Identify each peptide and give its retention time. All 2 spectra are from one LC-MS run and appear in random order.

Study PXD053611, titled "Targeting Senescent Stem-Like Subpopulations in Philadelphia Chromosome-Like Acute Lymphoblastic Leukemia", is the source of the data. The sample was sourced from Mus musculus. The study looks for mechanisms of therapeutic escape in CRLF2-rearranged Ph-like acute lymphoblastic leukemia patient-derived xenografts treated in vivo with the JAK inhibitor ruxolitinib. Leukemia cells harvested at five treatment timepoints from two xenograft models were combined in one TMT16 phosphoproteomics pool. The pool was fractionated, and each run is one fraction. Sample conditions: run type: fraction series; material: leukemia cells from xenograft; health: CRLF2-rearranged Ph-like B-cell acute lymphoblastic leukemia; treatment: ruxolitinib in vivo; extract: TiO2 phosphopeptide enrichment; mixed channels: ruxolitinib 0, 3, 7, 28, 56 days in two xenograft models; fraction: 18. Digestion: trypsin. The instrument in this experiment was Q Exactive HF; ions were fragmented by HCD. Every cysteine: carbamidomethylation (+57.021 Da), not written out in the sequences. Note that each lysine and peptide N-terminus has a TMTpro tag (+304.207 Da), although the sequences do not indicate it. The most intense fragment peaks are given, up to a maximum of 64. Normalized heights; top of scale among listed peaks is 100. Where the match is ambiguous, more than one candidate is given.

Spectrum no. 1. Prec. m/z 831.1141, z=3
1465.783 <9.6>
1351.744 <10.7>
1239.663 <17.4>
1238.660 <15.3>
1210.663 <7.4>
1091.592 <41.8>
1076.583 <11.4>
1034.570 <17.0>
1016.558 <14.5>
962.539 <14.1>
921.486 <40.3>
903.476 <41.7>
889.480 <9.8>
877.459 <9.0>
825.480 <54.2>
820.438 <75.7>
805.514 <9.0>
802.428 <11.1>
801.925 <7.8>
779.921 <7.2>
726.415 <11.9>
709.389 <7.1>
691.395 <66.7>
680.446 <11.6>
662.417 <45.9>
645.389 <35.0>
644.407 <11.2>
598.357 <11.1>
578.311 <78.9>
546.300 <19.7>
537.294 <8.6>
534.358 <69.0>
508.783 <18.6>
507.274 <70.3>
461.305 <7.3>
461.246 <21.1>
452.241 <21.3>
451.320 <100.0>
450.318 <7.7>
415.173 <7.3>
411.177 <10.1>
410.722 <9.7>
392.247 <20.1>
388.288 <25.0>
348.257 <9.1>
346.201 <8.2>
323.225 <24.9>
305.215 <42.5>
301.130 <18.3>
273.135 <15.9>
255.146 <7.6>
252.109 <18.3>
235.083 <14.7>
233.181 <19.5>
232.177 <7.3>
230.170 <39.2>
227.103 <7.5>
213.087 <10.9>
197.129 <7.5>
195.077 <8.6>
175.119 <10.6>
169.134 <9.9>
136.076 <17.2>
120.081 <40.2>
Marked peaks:
- imm F, 120.081
- imm Y, 136.076
- internal NH, 252.109
- internal HY-CO, 273.135
- internal HY, 301.130
- cleaved tag, 305.215
- b1, 392.247
- internal NHY, 415.173
- y1, 451.320
- b2, 507.274
- y2-CH4SO, 534.358
- b3, 578.311
- y2, 598.357
- y3-CH4SO, 662.417
- b4, 691.395
- y3-NH3, 709.389
- y3, 726.415
- b12(2+), 801.925
- b5-H2O, 802.428
- b5, 820.438
- y4-CH4SO, 825.480
- y4, 889.480
- b6-H2O, 903.476
- b6, 921.486
- y5-CH4SO, 962.539
- b7-H2O, 1016.558
- b7, 1034.570
- y6-CH4SO, 1076.583
- b8, 1091.592
- a9, 1210.663
- b9, 1238.660
- b9+i, 1239.663
- b10, 1351.744
- b11, 1465.783
Peptide: SDALETLGFLNHYQM[Oxidation]K (99%)
Recorded at 103.1 min

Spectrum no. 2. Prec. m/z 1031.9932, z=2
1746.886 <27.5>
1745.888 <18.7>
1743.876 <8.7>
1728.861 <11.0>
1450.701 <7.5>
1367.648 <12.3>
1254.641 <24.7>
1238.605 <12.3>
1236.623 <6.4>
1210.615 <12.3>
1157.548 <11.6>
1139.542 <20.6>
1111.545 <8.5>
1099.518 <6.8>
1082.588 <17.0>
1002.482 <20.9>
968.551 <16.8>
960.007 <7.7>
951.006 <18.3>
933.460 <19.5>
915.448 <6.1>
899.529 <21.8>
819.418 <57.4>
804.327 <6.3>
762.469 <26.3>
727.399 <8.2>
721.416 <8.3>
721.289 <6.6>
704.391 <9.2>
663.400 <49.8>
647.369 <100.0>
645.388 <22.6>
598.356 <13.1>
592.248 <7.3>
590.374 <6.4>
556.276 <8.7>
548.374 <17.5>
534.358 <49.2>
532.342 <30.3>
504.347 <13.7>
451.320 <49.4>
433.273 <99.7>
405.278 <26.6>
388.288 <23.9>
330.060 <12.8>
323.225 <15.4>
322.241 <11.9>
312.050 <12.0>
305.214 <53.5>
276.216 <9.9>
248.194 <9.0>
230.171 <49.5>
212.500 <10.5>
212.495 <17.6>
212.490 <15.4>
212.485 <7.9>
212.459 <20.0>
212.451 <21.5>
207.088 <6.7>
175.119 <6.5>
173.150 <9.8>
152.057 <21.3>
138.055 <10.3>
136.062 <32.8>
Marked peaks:
- cleaved tag, 305.214
- a1, 405.278
- b1, 433.273
- y1, 451.320
- a2, 504.347
- b2, 532.342
- y2-CH4SO, 534.358
- y2, 598.356
- b3, 647.369
- y3-CH4SO, 663.400
- b4, 704.391
- y3, 727.399
- y4-CH4SO, 762.469
- b5, 819.418
- y5-CH4SO, 899.529
- b6-H2O, 915.448
- b6, 933.460
- b7-H3PO4, 1002.482
- b8-H3PO4, 1139.542
- b9-H3PO4, 1238.605
- b10-H3PO4, 1367.648
Peptide: QVDGDNS[Phospho]HVEM[Oxidation]K (99%)
Recorded at 24.3 min